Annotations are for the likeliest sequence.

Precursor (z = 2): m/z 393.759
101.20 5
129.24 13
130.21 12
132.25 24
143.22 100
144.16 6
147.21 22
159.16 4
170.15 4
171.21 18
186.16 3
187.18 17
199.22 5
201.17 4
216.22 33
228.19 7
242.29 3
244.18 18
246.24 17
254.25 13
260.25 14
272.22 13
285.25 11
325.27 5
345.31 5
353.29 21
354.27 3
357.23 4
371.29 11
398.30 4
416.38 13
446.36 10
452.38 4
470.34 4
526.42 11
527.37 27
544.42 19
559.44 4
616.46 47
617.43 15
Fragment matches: {"129.24": "y1-H2O", "143.22": "a2", "147.21": "y1", "171.21": "b2", "246.24": "y2", "345.31": "y3", "446.36": "y4", "559.44": "y5", "616.46": "y6", "617.43": "y6+i"}
Candidate: GLGLTVVK [0.99]
Calculated monoisotopic mass: 785.5011 Da
Matched intensity: 44%
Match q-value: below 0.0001
From protein: Uncharacterized protein (Nmar_1127, A9A4P5)
Location: 59-66
Organism: Nitrosopumilus maritimus
Stretches of unproven order: G1-L2

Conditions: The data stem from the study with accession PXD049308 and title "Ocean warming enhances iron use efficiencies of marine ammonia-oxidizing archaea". The sample was sourced from Nitrosopumilus maritimus SCM1. The sample: strain: SCM1; material: whole cells; medium: trace metal clean medium with 1 mM ammonia. The peptides come from proteins digested with trypsin. Instrument of acquisition: Orbitrap Fusion. Low-resolution MS/MS; allow 0.5 m/z on fragment masses.